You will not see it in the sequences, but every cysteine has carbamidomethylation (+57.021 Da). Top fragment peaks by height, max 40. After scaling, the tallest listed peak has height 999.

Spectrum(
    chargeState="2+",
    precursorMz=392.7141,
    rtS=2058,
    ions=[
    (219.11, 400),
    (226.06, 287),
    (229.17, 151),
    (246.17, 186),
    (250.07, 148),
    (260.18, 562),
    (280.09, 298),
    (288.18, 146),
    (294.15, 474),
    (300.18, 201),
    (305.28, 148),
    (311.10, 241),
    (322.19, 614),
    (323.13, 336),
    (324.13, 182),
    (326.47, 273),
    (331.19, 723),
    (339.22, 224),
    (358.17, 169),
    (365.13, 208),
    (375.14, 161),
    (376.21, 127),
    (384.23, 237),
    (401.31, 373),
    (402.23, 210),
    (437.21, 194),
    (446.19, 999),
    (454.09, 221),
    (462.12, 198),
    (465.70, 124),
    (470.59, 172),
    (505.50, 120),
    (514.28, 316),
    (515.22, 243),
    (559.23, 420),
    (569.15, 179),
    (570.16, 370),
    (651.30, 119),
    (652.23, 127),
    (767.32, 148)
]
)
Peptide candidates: {"(pyro)-QNLDALK": "good, 95%"}
Molecular formula: C34H57N9O12; Calculated mass: 783.4127 Da; Error: +1.2 ppm; Share of listed intensity explained: 41%; Cleavages seen: 4 of 6; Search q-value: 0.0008; Order not fixed by the main ion series: Q1-N2, L6-K7
Peak annotations: 260.18 y2+, 331.19 y3+, 446.19 y4+, 559.23 y5+, 226.06 b2+, 339.22 b3+, 454.09 b4+, 322.19 b3-NH3+, 437.21 b4-NH3+, 311.10 a3+

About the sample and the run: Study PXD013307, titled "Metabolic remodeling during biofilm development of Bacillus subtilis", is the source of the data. Source species: Bacillus subtilis subsp. subtilis NCIB 3610 = ATCC 6051 = DSM 10. The sample: strain: NCIB 3610; material: pellicle biofilm cells; time: 28 h. Proteolytic enzyme: trypsin. Method used for fragmentation: HCD. Fragment masses are of low resolution, good to about 0.5 m/z.